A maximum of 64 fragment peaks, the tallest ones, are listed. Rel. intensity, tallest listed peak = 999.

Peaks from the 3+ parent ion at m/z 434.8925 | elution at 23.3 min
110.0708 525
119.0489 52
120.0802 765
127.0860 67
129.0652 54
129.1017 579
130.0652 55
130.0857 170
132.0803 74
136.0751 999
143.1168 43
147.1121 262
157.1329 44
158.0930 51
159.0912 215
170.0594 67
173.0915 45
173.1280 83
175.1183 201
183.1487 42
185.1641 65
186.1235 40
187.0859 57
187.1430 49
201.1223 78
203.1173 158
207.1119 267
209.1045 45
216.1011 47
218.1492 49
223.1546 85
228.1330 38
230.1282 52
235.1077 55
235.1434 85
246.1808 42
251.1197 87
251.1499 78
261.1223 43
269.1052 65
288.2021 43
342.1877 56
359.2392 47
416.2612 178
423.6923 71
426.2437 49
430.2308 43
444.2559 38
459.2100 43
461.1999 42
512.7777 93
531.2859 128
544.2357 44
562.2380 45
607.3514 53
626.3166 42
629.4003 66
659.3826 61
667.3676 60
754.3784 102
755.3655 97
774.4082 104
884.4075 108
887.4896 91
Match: FMHLDKDGAIR
Assignment confidence: 0.99
Modifications: none | Mass error: +0.5 ppm | Intensity explained: 32% | Cleavages seen: 9 of 10 | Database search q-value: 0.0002 | Measured neutral mass: 1301.656 Da
Labelled peaks: 175.1183 (y1) | 288.2021 (y2) | 359.2392 (y3) | 416.2612 (y4) | 531.2859 (y5) | 659.3826 (y6) | 774.4082 (y7) | 887.4896 (y8) | 512.7777 (y9^2) | 342.1877 (y9^3) | 158.0930 (y1-NH3) | 251.1197 (a2) | 110.0708 (H immonium) | 120.0802 (F immonium)

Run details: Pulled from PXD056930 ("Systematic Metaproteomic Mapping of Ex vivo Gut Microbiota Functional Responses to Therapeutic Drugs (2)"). Ex vivo fecal microbiota cultured with drugs; proteins trypsin-digested; label-free nanoLC-MS/MS on C18 tip column, 1 h gradient, Orbitrap Exploris 480, DDA top-15 HCD. Conditions of this sample: organism: human gut metagenome; material: feces (ex vivo cultured gut microbiota). The proteins underwent trypsin digestion. Which instrument and fragmentation? Orbitrap Exploris 480 and HCD.